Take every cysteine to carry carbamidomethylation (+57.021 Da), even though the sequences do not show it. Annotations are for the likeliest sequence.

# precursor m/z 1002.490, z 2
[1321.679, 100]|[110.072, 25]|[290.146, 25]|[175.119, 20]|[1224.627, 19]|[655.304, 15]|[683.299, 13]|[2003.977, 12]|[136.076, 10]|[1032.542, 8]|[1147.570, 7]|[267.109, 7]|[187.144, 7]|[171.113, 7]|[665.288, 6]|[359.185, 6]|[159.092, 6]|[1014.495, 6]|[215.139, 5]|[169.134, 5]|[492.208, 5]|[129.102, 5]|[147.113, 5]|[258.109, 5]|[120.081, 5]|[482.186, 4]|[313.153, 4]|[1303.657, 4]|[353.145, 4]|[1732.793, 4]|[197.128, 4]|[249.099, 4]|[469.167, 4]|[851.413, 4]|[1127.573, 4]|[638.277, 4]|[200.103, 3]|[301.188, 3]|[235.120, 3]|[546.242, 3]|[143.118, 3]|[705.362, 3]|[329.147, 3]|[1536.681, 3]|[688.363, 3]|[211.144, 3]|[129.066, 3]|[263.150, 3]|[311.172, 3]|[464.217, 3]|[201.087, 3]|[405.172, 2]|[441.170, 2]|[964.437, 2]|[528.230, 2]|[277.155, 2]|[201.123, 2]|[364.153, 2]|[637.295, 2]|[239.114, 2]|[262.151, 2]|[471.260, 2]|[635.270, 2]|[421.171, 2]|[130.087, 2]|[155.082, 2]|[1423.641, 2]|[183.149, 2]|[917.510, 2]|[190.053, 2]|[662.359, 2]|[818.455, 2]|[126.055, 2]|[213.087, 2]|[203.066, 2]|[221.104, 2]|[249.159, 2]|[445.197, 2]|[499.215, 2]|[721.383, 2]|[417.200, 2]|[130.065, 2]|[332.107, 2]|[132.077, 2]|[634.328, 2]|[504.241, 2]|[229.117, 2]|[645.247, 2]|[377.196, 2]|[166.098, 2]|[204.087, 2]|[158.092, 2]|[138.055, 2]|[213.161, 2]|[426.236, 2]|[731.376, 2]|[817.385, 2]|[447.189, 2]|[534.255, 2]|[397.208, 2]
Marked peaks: 1321.679 -> y_11; 110.072 -> imm H; 290.146 -> y_2; 175.119 -> y_1; 1224.627 -> y_10; 655.304 -> a_6; 683.299 -> b_6; 2003.977 -> precursor; 136.076 -> imm Y; 267.109 -> internal EH; 187.144 -> a_2; 665.288 -> b_6-18; 1014.495 -> y_8; 215.139 -> b_2; 197.128 -> b_2-18; 249.099 -> internal EH-18; 469.167 -> internal SDEH; 1127.573 -> y_9; 235.120 -> internal HP; 546.242 -> b_5; 705.362 -> internal PPLYYA; 688.363 -> y_6; 211.144 -> internal PL; 405.172 -> y_3; 528.230 -> b_5-18; 277.155 -> internal LY; 201.123 -> internal LS; 239.114 -> internal EH-28; 471.260 -> internal PPLY; 183.149 -> internal PL-28; 203.066 -> internal SD; 249.159 -> internal LY-28; 417.200 -> b_4; 332.107 -> internal SDE; 634.328 -> internal PPLYY; 504.241 -> y_4; 158.092 -> y_1-17; 213.161 -> internal LV
Candidate: TLSDEHPPLYYALVDDR [99%]
Theoretical neutral mass: 2002.9636 Da | Observed mass: 2002.965 Da | Order not shown by the fragments: T1-L2, S3-D4, A12-L13

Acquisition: Species listed for the study: Spodoptera frugiperda and Trichoplusia ni. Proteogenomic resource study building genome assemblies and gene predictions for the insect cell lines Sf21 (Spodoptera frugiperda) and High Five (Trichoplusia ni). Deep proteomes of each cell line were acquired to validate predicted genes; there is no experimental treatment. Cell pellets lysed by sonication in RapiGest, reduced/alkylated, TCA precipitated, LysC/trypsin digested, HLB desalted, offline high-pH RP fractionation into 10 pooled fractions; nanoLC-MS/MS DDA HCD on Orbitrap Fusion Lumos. The protease here was trypsin. Fragments with a clear isotope pattern were recalculated as singly charged ions.